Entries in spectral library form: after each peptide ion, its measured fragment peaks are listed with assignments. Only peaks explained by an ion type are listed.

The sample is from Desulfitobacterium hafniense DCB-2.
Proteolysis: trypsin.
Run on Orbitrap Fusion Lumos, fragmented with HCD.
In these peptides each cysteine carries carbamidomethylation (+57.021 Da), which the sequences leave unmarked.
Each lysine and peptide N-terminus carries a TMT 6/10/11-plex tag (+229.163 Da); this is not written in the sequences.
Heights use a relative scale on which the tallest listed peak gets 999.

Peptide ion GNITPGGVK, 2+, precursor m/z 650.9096
155.0831	53	int PG
212.1049	83	int PGG
230.1722	899	cleaved tag
259.1990	102	a(1)
287.1944	237	b(1)
311.1741	117	int PGGV
373.2437	329	a(2)
376.2796	449	y(1)
401.2387	839	b(2)
475.3488	67	y(2)
486.3286	570	a(3)
514.3235	419	b(3)
532.3702	132	y(3)
571.3823	93	y(4)-18
587.3774	151	a(4)
589.3926	145	y(4)
597.3622	54	b(4)-18
615.3719	386	b(4)
686.4463	999	y(5)
787.4937	144	y(6)
826.4693	115	b(7)
Conf.: 0.99

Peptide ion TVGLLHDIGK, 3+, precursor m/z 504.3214
110.0723	735	immonium H
223.1575	17	int LH-28
230.1724	183	cleaved tag
251.1526	40	int LH
253.0955	263	int HD
303.2260	24	a(1)
331.2213	92	b(1)
366.1808	69	int LHD
376.2797	93	y(1)
390.7362	17	y(5)-18^2+
399.7414	118	y(5)^2+
402.2957	23	a(2)
425.7756	62	b(6)^2+
430.2909	90	b(2)
433.3018	574	y(2)
474.2848	16	b(7)-18^2+
483.2896	227	b(7)^2+
487.3129	555	b(3)
546.3871	505	y(3)
572.4030	305	a(4)
600.3979	999	b(4)
643.4040	20	y(4)-18
661.4149	669	y(4)
685.4882	111	a(5)
713.4831	681	b(5)
798.4750	115	y(5)
965.5706	22	b(7)
Conf.: 0.99

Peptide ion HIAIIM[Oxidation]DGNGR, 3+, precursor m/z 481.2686
110.0723	81	immonium H
158.0939	48	y(1)-17
175.1206	59	y(1)
184.1200	30	b(1)^2+
215.1159	31	y(2)-17
230.1725	207	cleaved tag
232.1427	32	y(2)
240.6627	134	b(2)^2+
276.1817	179	b(3)^2+
329.1601	30	y(3)-17
339.2378	105	a(1)
367.2330	880	b(1)
403.2089	550	y(4)
452.3232	61	a(2)
501.2102	34	y(5)-17
518.2369	283	y(5)
523.3611	49	a(3)
551.3562	999	b(3)
601.2748	509	y(6)-64
636.4462	71	a(4)
664.4413	302	b(4)
665.2737	198	y(6)
714.3598	277	y(7)-64
778.3586	63	y(7)
827.4449	71	y(8)-64
Conf.: 0.99